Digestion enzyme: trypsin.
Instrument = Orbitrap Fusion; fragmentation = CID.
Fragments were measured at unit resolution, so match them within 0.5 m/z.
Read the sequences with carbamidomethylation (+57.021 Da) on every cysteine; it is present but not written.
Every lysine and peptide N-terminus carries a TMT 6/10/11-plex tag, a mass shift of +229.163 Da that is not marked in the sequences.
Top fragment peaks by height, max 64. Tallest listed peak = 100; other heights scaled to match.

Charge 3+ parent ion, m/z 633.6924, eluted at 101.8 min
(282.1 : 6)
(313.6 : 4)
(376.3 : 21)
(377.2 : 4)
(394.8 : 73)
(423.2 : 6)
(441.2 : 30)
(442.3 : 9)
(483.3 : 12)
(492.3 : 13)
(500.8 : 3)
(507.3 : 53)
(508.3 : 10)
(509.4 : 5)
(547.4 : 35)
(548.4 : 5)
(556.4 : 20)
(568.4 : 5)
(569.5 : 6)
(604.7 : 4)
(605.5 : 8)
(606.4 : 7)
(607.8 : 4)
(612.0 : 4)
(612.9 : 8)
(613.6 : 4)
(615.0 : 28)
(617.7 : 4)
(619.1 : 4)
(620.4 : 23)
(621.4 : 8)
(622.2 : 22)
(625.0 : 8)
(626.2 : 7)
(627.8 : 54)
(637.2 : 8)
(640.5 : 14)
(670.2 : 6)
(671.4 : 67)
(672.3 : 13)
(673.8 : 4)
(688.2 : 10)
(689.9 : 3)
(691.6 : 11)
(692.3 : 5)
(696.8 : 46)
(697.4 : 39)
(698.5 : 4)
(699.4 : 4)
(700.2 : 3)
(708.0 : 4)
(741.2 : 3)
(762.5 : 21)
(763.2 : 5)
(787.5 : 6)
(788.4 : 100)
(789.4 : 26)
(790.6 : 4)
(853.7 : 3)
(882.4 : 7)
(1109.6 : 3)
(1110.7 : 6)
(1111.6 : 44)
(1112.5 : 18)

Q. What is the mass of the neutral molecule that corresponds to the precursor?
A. It comes to 1898.055 Da, via (m/z − 1.00728) × 3.

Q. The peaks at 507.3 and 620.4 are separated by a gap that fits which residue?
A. Gap of 113.1 observed, consistent with residue mass 113.1 for leucine or isoleucine (L/I).

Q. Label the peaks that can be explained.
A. y1 +K (376.3), y2 +M (507.3), y3 +I (620.4), y4 +A (691.6), y5 +P (788.4), y5²⁺ (394.8), y9²⁺ (615.0), b4 (671.4), b6 +PN (882.4), b7²⁺ +T (492.3), b8 +Q (1111.6), b8²⁺ (556.4), b10²⁺ +PA (640.5), b11²⁺ +I (696.8), b12²⁺ +M (762.5), b7-H2O²⁺ (483.3), b8-H2O²⁺ (547.4), prec-H2O³⁺ (627.8), y1 M+1 (377.2), y2 M+1 (508.3), y3 M+1 (621.4), b4 M+1 (672.3), y5 M+1 (789.4), b8 M+1 (1112.5)

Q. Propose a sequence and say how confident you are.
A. MPNVPNTQPAIMK
Reliability: confident, 99%

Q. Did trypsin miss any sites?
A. No.

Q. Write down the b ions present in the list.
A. b4, b6, b7, b8, b10, b11 and b12.